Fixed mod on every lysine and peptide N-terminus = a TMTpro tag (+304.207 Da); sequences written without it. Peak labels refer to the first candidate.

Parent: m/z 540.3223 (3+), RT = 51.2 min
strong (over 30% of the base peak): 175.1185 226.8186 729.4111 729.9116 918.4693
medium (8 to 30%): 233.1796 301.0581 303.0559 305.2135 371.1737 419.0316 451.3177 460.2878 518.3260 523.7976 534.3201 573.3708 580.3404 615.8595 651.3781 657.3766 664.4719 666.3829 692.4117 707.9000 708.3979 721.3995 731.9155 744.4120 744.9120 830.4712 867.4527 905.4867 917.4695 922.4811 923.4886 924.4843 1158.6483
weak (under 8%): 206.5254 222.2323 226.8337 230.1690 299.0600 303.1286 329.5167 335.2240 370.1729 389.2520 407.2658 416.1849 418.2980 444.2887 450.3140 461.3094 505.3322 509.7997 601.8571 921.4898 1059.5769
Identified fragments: 175.1185 y1 +R, 389.2520 y3 +TL, 460.2878 y4 +A, 573.3708 y5 +L, 830.4712 y7 +QE, 1059.5769 y10 +GTA, 1158.6483 y11 +V, 523.7976 b7^2+, 580.3404 b8^2+ +L, 615.8595 b9^2+ +A, 666.3829 b10^2+ +T, 657.3766 b10-H2O^2+, 534.3201 precursor-H2O^3+, 305.2135 cleaved tag
Assignment: RVGTAQELATLR [0.99]
Modifications: only the fixed ones
Calculated monoisotopic mass: 1617.9487 Da
Intensity explained: 23%
Cleavages seen: 8 of 11
Residues whose order the peaks leave open: G3-A5, Q6-E7

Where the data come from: The peptides result from digestion with trypsin. The peptides were measured on Orbitrap Fusion Lumos.